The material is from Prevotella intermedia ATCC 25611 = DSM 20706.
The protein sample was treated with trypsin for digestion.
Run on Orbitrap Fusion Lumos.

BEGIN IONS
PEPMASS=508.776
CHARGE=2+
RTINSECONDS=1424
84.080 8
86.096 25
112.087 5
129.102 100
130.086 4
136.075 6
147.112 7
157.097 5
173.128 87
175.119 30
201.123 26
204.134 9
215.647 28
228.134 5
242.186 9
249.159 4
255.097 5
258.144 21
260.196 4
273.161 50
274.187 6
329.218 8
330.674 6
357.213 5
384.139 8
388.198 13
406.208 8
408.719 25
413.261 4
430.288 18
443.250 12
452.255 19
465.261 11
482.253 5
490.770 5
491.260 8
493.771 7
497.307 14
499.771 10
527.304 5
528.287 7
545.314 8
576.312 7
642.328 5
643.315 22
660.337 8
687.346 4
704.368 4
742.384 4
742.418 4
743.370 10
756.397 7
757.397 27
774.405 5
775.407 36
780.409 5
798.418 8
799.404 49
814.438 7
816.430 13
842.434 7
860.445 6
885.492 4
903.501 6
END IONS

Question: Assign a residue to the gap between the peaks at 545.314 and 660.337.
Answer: A residue mass of 115.027, that of aspartate (D), matches the observed gap of 115.023.

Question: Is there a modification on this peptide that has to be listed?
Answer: None to report.

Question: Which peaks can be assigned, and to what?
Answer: 86.096 immonium L/I, 112.087 immonium R-NH3, 129.102 internal GV-CO, 157.097 internal GV, 173.128 a2, 175.119 y1, 201.123 b2, 258.144 b3, 273.161 y4 2+, 274.187 y2, 329.218 a4, 330.674 y5 2+, 357.213 b4, 408.719 y7 2+, 413.261 y3-NH3, 430.288 y3, 465.261 y8 2+, 499.771 parent-H2O 2+, 527.304 y4-H2O, 528.287 y4-NH3, 545.314 y4, 642.328 y5-H2O, 643.315 y5-NH3, 660.337 y5, 742.384 y6-NH3, 743.370 b7, 798.418 y7-H2O, 799.404 y7-NH3, 814.438 a8, 816.430 y7, 842.434 b8

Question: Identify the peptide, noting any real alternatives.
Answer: {"SLGVDDRVR": "confident, 99%"}

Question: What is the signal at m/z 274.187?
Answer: You are looking at y2 at m/z 274.187, which corresponds to the last 2 residues (VR), charge 1+.

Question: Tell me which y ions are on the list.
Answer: y1, y2, y3, y4, y5, y7 and y8.